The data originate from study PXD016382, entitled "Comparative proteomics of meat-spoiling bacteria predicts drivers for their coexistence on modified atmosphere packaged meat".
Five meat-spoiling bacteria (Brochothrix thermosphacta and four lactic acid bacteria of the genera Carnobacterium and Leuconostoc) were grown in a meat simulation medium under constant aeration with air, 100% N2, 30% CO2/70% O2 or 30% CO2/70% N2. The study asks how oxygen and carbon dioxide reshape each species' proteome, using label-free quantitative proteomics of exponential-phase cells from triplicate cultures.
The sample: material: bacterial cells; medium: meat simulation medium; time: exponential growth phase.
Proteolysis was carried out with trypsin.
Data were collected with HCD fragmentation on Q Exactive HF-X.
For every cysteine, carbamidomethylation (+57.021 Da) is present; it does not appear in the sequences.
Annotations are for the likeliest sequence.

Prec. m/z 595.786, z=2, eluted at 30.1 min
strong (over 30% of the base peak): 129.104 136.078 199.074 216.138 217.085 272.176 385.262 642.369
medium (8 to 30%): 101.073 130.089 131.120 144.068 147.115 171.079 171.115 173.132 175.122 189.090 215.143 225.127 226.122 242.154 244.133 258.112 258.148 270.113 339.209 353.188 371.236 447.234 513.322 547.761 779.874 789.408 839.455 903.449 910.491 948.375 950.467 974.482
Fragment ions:
y1 +R 175.122
y2 +P 272.176
y3 +L 385.262
y4 +Q 513.322
y5 +E 642.369
y6 +M(+15.99) 789.408
y7 +N 903.449
y8 +A 974.482
b2 +DT 217.085
y7-64 839.455
y8-64 910.491
b2-18 199.074
b3-18 270.113
a2 189.090
int(QL) 242.154
int(EQ) 258.112
int(QLP) 339.209
imm(Q) 101.073
Sequences that fit:
- DTANM(+15.99)EQLPR (confident)
Modifications: oxidation on M5; Monoisotopic mass: 1189.5397 Da; Intensity explained: 54%; Cleavages seen: 8 of 9; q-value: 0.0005; Protein: Riboflavin biosynthesis protein (ribF, A0A2R7ZZV4); Protein positions: 136-145; Protein's organism: Carnobacterium divergens; Measured neutral mass: 1189.557 Da